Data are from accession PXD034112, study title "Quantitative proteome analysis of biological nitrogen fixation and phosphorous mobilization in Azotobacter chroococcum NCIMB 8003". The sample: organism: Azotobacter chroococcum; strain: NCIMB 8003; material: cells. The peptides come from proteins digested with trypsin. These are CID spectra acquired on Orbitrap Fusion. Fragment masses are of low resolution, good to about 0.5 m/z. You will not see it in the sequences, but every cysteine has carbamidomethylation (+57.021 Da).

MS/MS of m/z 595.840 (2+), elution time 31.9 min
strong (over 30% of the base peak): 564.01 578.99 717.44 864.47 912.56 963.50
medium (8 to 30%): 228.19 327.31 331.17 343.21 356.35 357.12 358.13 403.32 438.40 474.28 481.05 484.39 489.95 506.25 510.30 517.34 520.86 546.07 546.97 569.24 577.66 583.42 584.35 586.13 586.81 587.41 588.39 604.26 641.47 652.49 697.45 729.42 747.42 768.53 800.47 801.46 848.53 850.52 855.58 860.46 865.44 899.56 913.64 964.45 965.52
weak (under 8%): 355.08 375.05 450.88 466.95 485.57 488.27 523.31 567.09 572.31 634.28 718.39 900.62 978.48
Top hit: VKVM(+15.99)LSGEVGR
How sure: 99%
Chemical formula: C50H91N15O16S; Calculated mass: 1189.6489 Da; Bond coverage: 6 of 10; Neutral mass: 1189.665 Da; Order not shown by the fragments: V1-K2, G7-E8, V9-R11
Annotated peaks:
* 228.19 = b2
* 327.31 = b3
* 331.17 = y3
* 474.28 = b4
* 517.34 = y5
* 586.81 = prec-H2O²⁺
* 604.26 = y6
* 717.44 = y7
* 718.39 = y7+i
* 860.46 = b8
* 864.47 = y8
* 865.44 = y8+i
* 963.50 = y9
* 964.45 = y9+i